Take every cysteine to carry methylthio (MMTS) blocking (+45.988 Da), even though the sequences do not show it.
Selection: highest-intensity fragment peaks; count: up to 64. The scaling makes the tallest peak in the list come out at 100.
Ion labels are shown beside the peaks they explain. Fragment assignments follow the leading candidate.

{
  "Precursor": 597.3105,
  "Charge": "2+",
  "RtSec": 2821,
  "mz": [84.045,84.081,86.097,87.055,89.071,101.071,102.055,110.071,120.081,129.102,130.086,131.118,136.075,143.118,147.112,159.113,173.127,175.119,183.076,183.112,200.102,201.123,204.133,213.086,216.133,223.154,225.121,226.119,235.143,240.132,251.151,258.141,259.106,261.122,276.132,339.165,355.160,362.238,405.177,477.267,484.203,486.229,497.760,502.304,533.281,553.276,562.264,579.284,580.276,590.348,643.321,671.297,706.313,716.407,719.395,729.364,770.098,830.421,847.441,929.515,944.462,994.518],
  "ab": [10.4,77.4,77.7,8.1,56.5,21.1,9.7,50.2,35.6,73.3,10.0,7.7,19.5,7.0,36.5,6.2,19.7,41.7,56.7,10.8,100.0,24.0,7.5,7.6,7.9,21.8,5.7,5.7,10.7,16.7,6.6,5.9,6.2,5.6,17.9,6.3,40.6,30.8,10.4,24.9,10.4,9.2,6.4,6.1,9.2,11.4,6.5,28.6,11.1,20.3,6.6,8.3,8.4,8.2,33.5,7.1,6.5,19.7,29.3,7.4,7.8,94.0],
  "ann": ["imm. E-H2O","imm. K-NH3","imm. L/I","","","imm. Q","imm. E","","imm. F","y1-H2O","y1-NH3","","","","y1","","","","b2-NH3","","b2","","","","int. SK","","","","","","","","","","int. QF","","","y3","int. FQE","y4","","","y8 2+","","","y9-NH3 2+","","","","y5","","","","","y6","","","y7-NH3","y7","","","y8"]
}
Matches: {"AQFQELDSKK": "99%"}
Backbone bonds with an ion: 7 of 9
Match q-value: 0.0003
Organism: Saccharomyces cerevisiae
Residues the ladder does not order: A1-Q2, S8-K9

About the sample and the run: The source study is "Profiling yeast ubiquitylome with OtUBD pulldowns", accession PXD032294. Species of origin: Saccharomyces cerevisiae. Sample conditions: material: whole cell lysate, affinity pulldown eluate; medium: YPD; time: mid-exponential phase. The protease here was trypsin. MS instrument: Q Exactive.